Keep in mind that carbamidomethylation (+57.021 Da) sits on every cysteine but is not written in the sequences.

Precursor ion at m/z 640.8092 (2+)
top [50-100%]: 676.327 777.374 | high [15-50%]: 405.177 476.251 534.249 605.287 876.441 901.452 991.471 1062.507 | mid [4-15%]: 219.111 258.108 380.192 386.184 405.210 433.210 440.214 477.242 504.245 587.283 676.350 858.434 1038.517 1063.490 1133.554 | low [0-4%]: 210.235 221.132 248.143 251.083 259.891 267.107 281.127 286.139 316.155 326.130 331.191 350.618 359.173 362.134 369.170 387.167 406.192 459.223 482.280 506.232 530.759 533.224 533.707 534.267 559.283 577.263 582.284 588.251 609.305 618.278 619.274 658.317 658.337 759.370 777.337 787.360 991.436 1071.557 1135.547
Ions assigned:
- b2, 219.11
- internal-AAD, 258.11
- internal-ADV, 286.14
- y7-H2O(2+), 380.19
- b4-H2O, 387.17
- b4, 405.18
- y3, 405.21
- a5, 476.25
- b5, 504.25
- y4, 534.25
- b6-H2O, 587.28
- b6, 605.29
- b7-H2O, 658.32
- b7, 676.33
- y7-H2O, 759.37
- y7, 777.37
- y8-H2O, 858.43
- y8, 876.44
- y9, 991.47
- y10, 1062.51
- y11, 1133.55
Leading candidate: FAADVTAAETER
Confidence in the match: 0.99
PTMs: none
Formula: C54H85N15O21
Species: Caulobacter vibrioides
Observed mass: 1279.604 Da

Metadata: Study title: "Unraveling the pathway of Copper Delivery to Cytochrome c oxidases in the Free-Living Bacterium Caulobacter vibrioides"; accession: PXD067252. Sample: Caulobacter vibrioides NA1000. Sample details: strain: NA1000; material: whole cells. The enzyme used for digestion was trypsin. Mass spectrometer: timsTOF Pro.